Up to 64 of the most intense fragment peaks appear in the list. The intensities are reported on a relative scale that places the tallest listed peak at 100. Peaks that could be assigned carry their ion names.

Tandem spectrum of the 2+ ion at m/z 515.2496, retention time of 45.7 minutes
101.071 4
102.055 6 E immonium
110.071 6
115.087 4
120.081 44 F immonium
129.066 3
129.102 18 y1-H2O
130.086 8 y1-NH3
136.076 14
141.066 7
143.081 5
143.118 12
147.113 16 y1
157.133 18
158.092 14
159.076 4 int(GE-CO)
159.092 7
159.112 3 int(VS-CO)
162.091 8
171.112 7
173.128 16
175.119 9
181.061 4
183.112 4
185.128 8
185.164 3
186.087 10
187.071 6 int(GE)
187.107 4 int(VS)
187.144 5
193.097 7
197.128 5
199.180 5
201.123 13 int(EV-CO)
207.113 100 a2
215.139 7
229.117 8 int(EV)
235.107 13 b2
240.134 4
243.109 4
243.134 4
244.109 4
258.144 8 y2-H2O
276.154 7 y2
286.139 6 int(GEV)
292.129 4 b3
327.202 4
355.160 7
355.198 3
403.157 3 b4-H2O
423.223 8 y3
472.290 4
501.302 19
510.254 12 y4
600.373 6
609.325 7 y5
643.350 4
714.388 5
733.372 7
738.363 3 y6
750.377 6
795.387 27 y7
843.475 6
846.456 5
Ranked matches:
- SFGEVSFEK (almost certain)
Modifications: none
Formula: C47H68N10O16
Calculated mass: 1028.4815 Da
Share of listed intensity explained: 54%
Bonds covered: 7 of 8
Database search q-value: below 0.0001
From protein: Caprin homolog (Capr, Q9I7D3)
Protein's organism: Drosophila melanogaster
Precursor neutral mass: 1028.485 Da
Order taken from the database: S1-F2

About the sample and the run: Sampled organism(s): Drosophila melanogaster. Proteins were cut into peptides with trypsin. Fragmentation: HCD; instrument: Q Exactive.